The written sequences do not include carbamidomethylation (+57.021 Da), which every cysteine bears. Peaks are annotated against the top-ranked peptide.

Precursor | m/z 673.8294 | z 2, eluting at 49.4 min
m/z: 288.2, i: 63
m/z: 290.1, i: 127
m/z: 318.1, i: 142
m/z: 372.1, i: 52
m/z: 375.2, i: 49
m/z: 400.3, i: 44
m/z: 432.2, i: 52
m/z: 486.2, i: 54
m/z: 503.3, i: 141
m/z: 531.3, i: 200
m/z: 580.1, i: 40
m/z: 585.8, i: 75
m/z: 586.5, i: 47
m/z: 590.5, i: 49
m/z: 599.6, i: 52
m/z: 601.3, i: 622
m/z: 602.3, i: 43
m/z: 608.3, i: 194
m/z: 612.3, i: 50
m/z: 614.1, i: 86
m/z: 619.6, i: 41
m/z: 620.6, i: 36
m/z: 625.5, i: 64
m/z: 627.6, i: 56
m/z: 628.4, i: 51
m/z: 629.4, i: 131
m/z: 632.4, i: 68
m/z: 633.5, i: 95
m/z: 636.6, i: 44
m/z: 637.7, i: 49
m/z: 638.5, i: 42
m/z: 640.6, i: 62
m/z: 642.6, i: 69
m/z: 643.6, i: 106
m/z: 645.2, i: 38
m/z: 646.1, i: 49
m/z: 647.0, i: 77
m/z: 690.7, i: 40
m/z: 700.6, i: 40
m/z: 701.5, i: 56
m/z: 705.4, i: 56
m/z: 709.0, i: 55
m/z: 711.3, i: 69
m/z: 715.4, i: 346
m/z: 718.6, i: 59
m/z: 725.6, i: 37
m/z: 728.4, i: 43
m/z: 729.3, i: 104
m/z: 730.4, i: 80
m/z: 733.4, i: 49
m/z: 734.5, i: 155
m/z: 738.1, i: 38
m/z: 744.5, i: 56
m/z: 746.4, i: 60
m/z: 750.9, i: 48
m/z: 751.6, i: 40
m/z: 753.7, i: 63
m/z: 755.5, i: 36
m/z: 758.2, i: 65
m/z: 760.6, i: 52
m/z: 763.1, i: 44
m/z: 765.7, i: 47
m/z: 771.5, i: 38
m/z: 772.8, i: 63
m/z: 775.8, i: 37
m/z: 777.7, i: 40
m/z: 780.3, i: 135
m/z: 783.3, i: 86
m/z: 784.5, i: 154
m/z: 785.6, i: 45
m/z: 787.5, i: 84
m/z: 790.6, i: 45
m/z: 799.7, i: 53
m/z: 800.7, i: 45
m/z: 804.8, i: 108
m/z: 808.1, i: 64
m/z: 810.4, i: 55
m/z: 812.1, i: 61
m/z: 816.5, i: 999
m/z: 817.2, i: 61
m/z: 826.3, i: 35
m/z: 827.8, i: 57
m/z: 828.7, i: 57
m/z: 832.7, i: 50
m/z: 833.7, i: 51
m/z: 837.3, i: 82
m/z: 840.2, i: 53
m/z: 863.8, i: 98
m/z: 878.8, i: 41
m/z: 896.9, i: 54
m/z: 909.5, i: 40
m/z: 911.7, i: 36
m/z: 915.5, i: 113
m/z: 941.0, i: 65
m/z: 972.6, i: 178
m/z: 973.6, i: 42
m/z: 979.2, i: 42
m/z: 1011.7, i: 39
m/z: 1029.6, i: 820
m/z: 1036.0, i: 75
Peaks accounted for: 288.2 -> y2; 290.1 -> a2; 318.1 -> b2; 375.2 -> b3; 432.2 -> b4; 503.3 -> a5; 531.3 -> b5; 601.3 -> y5; 602.3 -> y5 isotope; 608.3 -> y11++; 632.4 -> b6; 715.4 -> y6; 728.4 -> b7-H2O; 729.3 -> b7-NH3; 746.4 -> b7; 816.5 -> y7; 915.5 -> y8; 972.6 -> y9; 973.6 -> y9 isotope; 1029.6 -> y10
Top hit: MWGGVTNPSELR 99%
Mods: none
Elemental formula: C58H91N17O18S
Calculated mass: 1345.6449 Da
Precursor mass error: -0.5 ppm

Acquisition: Proteolytic enzyme: trypsin. Fragment masses are of low resolution, good to about 0.5 m/z.